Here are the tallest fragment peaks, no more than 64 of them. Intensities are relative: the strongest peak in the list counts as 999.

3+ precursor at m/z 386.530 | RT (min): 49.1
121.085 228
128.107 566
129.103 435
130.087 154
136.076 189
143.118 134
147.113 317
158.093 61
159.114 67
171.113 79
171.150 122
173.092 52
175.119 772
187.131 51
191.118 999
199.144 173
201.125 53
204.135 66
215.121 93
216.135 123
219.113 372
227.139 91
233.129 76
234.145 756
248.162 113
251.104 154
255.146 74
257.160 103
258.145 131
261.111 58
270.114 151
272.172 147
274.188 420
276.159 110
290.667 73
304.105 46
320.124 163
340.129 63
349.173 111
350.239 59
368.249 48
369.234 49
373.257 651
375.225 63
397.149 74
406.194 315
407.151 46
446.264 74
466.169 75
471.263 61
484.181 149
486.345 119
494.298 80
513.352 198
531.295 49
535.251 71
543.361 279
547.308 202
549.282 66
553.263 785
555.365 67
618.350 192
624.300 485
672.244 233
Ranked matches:
#1 DSHGSMGLVVR - 0.99
Formula: C47H80N16O16S; Share of listed intensity explained: 25%; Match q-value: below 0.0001; Stretches of unproven order: D1-H3
Fragment annotation: y1 (175.12), y3 (373.26), y2 (274.19), y5 (543.36), b7 (672.24), b5 (484.18), y4 (486.35), y2-NH3 (257.16), b5-H2O (466.17), b4 (397.15), b3 (340.13), y1-NH3 (158.09), y3^2 (187.13)

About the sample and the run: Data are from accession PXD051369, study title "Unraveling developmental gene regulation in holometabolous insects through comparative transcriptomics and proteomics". Sample origin: Bombyx mori. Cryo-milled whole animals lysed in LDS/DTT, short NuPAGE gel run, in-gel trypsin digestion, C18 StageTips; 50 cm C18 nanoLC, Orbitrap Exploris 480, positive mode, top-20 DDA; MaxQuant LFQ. Digestion protease: trypsin. These are HCD spectra acquired on Orbitrap Exploris 480.